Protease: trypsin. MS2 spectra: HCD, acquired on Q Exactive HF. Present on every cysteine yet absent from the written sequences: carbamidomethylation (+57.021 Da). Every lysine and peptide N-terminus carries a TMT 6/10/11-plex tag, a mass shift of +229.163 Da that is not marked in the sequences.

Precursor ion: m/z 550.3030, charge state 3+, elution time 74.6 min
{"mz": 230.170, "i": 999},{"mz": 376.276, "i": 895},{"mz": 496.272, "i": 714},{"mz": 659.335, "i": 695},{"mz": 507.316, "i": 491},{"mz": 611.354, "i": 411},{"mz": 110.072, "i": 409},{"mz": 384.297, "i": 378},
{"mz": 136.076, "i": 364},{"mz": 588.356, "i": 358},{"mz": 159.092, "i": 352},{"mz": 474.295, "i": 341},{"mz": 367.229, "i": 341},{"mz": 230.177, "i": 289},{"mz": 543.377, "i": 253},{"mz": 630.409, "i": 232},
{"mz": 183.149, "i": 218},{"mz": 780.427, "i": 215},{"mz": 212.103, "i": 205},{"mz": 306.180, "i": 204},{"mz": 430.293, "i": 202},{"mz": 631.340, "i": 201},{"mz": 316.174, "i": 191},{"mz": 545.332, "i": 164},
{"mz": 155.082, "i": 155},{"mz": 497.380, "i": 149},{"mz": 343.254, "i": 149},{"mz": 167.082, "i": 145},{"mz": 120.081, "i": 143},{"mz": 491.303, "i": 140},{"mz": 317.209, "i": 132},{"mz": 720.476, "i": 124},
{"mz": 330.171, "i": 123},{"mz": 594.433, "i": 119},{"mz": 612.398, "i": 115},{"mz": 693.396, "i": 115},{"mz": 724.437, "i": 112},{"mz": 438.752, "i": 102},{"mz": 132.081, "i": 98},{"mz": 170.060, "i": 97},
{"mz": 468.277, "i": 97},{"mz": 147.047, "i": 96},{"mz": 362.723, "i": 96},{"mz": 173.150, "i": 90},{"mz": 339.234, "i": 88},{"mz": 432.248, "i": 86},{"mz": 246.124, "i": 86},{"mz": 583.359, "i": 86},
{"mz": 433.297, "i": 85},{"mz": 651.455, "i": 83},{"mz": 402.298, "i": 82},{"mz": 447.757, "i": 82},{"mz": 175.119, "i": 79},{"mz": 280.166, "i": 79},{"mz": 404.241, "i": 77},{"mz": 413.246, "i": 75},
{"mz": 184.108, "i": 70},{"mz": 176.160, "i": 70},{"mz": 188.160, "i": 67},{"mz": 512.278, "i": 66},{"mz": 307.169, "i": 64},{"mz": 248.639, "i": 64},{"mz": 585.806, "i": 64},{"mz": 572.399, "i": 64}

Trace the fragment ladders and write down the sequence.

The precursor m/z of 550.3030 at charge 3+ translates to a neutral mass of 1647.887 Da.

With water plus a proton (19.018) as the starting point, the y ladder from the C-terminus reads:
y1 376.276: +357.258 = K(+229.16)
y2 507.316: +131.040 = M
y3 693.396: +186.080 = W
y4 780.427: +87.031 = S
What is left from the last y ion to MH+: 868.47 = an unresolved gap

The b ions, taken from the N-terminus, build up from a proton (1.007):
b1 367.229: +366.222 = H with the terminal +229.16
b2 496.272: +129.043 = E
b3 659.335: +163.063 = Y

From b 659.335, y 780.427 and the neutral mass: 210.14 = possibly L/I + P (order not shown)

Reading, N- to C-terminus: HEY{210.14}SWMK (unresolved stretches are given as masses).

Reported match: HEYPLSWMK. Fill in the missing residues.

PL accounts for the 210.14 gap (calc. 210.137).
Whole peptide: calculated 1647.885 Da, measured 1647.887.

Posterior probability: 99%
Assigned peaks: y1 at 376.276 | y2 at 507.316 | y3 at 693.396 | y4 at 780.427 | b1 at 367.229 | b2 at 496.272 | b2^2+ at 248.639 | b3 at 659.335 | b3^2+ at 330.171 | a1 at 339.234 | a2 at 468.277 | a3 at 631.340 | imm(H) at 110.072 | imm(Y) at 136.076 | imm(W) at 159.092 | tag ion at 230.170